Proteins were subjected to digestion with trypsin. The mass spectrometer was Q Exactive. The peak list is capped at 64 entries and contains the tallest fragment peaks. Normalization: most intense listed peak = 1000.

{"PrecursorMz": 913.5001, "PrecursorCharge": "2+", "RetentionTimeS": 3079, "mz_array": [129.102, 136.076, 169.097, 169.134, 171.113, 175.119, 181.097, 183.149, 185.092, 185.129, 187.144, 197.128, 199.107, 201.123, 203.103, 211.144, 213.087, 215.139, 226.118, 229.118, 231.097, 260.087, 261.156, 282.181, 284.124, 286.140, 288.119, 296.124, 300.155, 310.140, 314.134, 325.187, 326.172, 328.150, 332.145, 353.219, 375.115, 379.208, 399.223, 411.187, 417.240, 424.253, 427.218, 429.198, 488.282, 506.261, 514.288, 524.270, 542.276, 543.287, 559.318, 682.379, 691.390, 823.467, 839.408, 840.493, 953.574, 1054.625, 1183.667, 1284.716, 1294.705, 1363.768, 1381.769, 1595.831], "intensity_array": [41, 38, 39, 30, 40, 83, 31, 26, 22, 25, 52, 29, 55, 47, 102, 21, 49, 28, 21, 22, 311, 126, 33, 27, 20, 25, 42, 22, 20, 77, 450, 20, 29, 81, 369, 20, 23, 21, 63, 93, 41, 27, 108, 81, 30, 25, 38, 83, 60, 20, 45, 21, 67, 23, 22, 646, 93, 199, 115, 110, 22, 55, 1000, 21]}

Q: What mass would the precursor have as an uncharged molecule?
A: A neutral mass of 1824.986 Da follows from (m/z − 1.00728) × 2.

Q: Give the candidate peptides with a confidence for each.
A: TETLPTETLPALAALER 0.99

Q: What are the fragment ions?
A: 169.097 (int PA), 171.113 (int PT-CO), 175.119 (y1), 181.097 (int PT-H2O), 183.149 (int LP-CO), 185.129 (int AL), 187.144 (int TL-CO), 197.128 (int TL-H2O), 199.107 (int PT), 203.103 (a2), 211.144 (int LP), 213.087 (b2-H2O), 215.139 (int TL), 231.097 (b2), 282.181 (int LPA), 310.140 (int PTE-H2O), 314.134 (b3-H2O), 328.150 (int PTE), 332.145 (b3), 353.219 (int PALA), 424.253 (int PALAA), 427.218 (b4-H2O), 429.198 (int PTET), 488.282 (y4), 514.288 (a5), 524.270 (b5-H2O), 542.276 (b5), 559.318 (y5), 682.379 (y13-H2O^2+), 691.390 (y13^2+), 823.467 (y8-NH3), 840.493 (y8), 953.574 (y9), 1054.625 (y10), 1183.667 (y11), 1284.716 (y12), 1363.768 (y13-H2O), 1381.769 (y13)